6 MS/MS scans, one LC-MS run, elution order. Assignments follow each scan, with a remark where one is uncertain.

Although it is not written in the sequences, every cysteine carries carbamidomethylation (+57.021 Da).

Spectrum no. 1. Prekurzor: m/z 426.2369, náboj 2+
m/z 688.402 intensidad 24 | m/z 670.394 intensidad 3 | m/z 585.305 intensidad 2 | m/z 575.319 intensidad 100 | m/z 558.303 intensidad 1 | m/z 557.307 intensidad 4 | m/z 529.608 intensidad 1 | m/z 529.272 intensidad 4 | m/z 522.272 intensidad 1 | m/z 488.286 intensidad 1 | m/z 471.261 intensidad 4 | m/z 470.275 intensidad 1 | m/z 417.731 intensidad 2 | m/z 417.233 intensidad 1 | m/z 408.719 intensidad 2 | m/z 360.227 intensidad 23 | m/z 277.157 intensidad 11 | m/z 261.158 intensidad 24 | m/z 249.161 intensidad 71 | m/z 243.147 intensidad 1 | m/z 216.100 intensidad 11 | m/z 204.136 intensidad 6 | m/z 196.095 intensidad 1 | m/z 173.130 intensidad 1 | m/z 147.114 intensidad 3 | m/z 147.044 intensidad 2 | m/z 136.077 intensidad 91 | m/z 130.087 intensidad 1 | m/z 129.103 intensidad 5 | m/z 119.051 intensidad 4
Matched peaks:
y1 +K: 147.114
y2 +G: 204.136
y3 +G: 261.158
y4 +V: 360.227
y5 +Q: 488.286
y6 +S: 575.319
y7 +L: 688.402
b2 +YL: 277.157
y1-18: 129.103
y1-17: 130.087
y3-18: 243.147
y5-17: 471.261
y6-18: 557.307
y7-18: 670.394
a2: 249.161
precursor-18^2: 417.233
SQ internal: 216.100
imm Y: 136.077
Leading candidate: YLSQVGGK (0.99)

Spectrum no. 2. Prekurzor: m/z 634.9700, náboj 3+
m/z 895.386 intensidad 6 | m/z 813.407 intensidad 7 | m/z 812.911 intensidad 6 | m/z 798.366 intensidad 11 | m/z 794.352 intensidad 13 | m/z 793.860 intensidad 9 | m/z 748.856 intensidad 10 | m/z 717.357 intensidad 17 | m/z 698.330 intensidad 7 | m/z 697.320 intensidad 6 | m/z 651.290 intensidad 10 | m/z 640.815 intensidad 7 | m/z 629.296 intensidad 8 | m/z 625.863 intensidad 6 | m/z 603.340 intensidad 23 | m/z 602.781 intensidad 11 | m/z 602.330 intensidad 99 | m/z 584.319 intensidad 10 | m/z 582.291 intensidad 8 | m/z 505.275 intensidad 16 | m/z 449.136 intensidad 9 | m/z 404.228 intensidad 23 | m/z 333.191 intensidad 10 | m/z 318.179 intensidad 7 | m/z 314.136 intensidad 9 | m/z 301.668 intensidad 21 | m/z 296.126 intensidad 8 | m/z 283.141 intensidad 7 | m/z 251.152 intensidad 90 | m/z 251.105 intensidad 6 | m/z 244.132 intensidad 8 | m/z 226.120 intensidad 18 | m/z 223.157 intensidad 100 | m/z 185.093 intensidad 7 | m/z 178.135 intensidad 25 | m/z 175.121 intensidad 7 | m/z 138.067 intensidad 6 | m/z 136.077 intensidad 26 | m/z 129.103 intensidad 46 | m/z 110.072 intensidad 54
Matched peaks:
y1 +R: 175.121
y3 +AS: 333.191
y4 +A: 404.228
y5 +T: 505.275
y6 +P: 602.330
y6^2: 301.668
y7 +D: 717.357
y12^2: 640.815
y13^2 +D: 698.330
y14^2 +T: 748.856
y15^2 +K: 812.911
b11^2: 651.290
y6-18: 584.319
a2: 251.105
precursor-17^3: 629.296
TAA-18 internal: 226.120
TAA internal: 244.132
DPT-18 internal: 296.126
DPT internal: 314.136
imm Y: 136.077
y15^2 iso1: 813.407
Leading candidate: YDKTDTYGNKDPTAASR (0.99)

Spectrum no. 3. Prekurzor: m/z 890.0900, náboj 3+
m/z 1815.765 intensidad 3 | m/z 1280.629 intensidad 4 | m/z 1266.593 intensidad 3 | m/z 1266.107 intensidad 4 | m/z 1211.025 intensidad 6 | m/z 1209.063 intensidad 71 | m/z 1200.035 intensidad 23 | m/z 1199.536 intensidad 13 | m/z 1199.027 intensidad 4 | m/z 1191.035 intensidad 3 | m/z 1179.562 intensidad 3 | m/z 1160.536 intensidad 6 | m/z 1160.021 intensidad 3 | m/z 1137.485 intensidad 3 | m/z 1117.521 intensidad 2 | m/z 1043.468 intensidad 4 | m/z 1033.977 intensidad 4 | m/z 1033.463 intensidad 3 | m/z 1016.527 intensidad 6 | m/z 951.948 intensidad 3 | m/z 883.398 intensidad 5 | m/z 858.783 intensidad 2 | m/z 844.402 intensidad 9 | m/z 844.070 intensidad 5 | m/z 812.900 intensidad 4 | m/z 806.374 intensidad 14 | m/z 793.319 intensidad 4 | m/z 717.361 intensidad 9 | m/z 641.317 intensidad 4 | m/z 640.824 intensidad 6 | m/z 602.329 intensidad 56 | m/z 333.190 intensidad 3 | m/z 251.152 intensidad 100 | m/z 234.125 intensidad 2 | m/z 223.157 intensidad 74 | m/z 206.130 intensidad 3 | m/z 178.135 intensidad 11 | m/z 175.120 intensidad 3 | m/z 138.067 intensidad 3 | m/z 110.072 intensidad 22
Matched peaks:
y1 +R: 175.120
y23^2: 1266.107
y23^3: 844.402
b2 +HL: 251.152
a2: 223.157
imm H: 110.072
Leading candidate: HLPTN(deam)GDKDVCDIEGGNQILTQSR (0.30); else HLPTNGDKDVCDIEGGNQILTQSR as its M+1 isotope (0.10); else HLPTNGDKDVCDIEGGN(deam)QILTQSR (0.05); else HLPTNGDKDVCDIEGGNQILTQ(deam)SR (0.05)

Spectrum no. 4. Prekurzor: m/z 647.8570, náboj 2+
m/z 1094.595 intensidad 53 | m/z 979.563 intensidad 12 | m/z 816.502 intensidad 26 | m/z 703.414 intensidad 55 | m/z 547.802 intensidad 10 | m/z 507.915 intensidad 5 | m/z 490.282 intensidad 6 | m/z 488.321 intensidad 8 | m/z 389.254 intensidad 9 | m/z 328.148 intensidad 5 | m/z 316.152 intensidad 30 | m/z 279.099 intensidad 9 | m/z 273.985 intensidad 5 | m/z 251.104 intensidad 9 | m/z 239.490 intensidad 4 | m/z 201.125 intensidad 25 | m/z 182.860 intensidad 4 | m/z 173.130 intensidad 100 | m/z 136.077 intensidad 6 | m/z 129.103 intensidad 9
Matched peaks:
y4: 389.254
y5 +V: 488.321
y7 +SQ: 703.414
y8 +L: 816.502
y9 +Y: 979.563
y9^2: 490.282
y10 +D: 1094.595
y10^2: 547.802
b2 +TV: 201.125
b3 +D: 316.152
y1-18: 129.103
a2: 173.130
DY-28 internal: 251.104
DY internal: 279.099
imm Y: 136.077
Leading candidate: TVDYLSQVGGKK (0.99)

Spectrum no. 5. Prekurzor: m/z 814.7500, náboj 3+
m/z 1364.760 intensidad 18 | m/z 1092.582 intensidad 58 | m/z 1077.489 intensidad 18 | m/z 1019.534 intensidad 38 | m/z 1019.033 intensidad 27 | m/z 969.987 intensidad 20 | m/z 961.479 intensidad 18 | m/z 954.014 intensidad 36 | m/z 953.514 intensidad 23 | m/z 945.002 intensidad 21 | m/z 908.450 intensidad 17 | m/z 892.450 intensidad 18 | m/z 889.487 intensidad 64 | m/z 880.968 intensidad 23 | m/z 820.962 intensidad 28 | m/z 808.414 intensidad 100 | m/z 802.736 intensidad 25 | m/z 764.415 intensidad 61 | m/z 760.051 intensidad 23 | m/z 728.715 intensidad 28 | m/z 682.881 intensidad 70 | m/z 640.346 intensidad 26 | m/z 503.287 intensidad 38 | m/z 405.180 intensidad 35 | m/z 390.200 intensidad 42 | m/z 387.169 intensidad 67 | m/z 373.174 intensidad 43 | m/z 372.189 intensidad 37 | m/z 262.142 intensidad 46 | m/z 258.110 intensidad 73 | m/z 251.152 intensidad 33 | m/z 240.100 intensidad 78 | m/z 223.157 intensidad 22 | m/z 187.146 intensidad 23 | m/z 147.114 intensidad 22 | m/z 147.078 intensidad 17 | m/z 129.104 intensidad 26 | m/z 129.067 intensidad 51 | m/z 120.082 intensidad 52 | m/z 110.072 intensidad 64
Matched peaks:
y12: 1364.760
y12^2: 682.881
y13^2 +Y: 764.415
y14^2 +L: 820.962
y15^2 +H: 889.487
y16^2 +Q: 953.514
y17^2 +M: 1019.033
y18^2 +F: 1092.582
b2 +EQ: 258.110
b3 +F: 405.180
b8: 1077.489
y15-17^2: 880.968
y16-17^2: 945.002
b2-18: 240.100
b3-18: 387.169
precursor-18^3: 808.414
imm H: 110.072
imm F: 120.082
y16^2 iso1: 954.014
y17^2 iso1: 1019.534
Leading candidate: EQFMQHLYPQRKPLVLEGID as its M+1 isotope (0.60); else EQFMQ(deam)HLYPQRKPLVLEGID (0.30)

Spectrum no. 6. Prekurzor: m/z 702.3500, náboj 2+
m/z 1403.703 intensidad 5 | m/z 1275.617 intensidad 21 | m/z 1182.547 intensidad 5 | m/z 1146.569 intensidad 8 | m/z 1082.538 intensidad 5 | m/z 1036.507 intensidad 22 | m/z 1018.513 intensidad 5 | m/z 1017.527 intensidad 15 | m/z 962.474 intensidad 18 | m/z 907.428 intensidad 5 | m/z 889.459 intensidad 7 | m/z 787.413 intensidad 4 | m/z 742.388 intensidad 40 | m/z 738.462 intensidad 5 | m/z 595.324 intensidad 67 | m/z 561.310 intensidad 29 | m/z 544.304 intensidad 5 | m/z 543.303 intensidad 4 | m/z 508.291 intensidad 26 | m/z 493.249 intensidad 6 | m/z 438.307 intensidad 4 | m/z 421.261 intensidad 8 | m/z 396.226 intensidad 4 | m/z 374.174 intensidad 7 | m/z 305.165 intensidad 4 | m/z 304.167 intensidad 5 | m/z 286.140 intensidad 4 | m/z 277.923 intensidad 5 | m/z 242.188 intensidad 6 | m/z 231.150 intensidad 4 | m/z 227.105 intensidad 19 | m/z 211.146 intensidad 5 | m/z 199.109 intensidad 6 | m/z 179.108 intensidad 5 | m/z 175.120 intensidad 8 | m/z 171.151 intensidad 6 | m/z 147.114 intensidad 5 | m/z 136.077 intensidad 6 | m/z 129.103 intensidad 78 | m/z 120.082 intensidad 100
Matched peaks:
y1 +R: 175.120
y3 +VF: 421.261
y4 +S: 508.291
y5 +S: 595.324
y6 +F: 742.388
y7 +F: 889.459
y8 +Q: 1017.527
y9 +E: 1146.569
y10 +E: 1275.617
b9: 1082.538
y2-17: 305.165
precursor: 1403.703
imm F: 120.082
Leading candidate: KEEQFFSSVFR (0.90)

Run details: The sample under study is from Homo sapiens. Spectra were acquired by HCD fragmentation.